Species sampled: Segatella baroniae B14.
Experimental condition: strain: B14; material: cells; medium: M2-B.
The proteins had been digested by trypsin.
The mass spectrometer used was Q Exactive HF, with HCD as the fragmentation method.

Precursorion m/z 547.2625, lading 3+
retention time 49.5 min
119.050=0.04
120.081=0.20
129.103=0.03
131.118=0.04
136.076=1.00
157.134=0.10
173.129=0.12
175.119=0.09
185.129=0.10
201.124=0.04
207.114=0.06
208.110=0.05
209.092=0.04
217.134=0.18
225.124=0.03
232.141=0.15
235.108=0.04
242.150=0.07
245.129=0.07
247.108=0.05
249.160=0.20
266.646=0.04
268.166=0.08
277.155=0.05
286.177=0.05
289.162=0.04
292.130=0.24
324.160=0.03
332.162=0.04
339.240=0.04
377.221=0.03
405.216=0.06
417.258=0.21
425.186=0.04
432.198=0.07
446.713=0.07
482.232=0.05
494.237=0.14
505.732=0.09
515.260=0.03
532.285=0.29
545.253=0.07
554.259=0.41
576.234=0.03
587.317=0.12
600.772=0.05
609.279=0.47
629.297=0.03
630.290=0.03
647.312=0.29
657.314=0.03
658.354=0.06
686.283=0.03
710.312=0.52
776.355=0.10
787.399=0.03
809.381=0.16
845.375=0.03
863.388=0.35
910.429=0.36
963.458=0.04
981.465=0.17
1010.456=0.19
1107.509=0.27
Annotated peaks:
175.119	y1
289.162	y2
417.258	y3
532.285	y4
266.646	y4^2
647.312	y5
324.160	y5^2
776.355	y6
863.388	y7
432.198	y7^2
1010.456	y8
505.732	y8^2
1107.509	y9
554.259	y9^2
292.130	b3
405.216	b4
629.297	y5-H2O
630.290	y5-NH3
845.375	y7-H2O
545.253	y9-H2O^2
609.279	y10-H2O^2
515.260	b5-H2O
377.221	a4
207.114	internal AY-CO
217.134	internal PF-CO
235.108	internal AY
242.150	internal IQ
245.129	internal PF
249.160	internal YI-CO
277.155	internal YI
332.162	internal PFS
576.234	internal PFSEN[Deamidated]
120.081	immonium F
136.076	immonium Y
Best match: GAYIQPFSEN[Deamidated]DKNR (near certain, 99%)
Modifications: deamidation on N10; Calculated mass: 1638.7638 Da; Mass error: +1.1 ppm; Explained intensity: 66%; Protein match: Major outer membrane protein OmpA (PBR_1963, D8DWD3); Protein positions: 353-366; Organism: Segatella baroniae; Neutral mass: 1638.766 Da